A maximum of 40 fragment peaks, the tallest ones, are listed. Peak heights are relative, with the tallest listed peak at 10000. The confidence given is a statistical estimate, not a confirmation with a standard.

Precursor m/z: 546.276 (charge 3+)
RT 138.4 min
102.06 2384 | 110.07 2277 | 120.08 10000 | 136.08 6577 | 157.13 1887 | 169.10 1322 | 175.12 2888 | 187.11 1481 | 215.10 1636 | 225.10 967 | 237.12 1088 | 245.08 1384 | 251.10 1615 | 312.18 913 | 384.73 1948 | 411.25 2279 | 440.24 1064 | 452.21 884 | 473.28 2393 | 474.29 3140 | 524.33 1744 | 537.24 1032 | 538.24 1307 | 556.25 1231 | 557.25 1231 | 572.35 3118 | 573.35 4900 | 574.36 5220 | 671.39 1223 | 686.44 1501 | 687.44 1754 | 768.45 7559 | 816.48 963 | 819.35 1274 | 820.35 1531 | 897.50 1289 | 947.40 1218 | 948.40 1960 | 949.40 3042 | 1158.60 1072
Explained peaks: Imm-F = 120.08, y(6) = 768.45, Imm-Y = 136.08, y(1) = 175.12, Imm-E = 102.06, y(3) = 411.25, Imm-H = 110.07, y(6) 2+ = 384.73, y(4) = 524.33, b(2) = 215.10, a(2) = 187.11, y(7) = 897.50, y(5) = 671.39, y(10) = 1158.60, y(7)-H2O 2+ = 440.24, y(2) = 312.18
Top candidate: VDYTGGFEPFIVHR
Confidence: almost certain, 99%
PTMs: none; Monoisotopic mass: 1635.8045 Da; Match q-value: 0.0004; Species: Gallus gallus; Order not shown by the fragments: V1-D2, Y3-T4, G5-F7

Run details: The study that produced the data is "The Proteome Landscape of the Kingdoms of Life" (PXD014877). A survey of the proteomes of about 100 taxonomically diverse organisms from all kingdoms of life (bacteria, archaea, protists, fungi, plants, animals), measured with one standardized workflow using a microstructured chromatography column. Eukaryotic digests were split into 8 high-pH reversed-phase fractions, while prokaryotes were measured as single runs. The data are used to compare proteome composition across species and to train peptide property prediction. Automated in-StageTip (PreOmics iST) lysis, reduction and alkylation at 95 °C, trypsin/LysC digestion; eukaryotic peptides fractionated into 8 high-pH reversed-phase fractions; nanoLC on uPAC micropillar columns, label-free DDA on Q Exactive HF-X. The sample: organism: Gallus gallus; fraction: high-pH fraction 7. Cleaved with trypsin. Precursor fragmentation: HCD.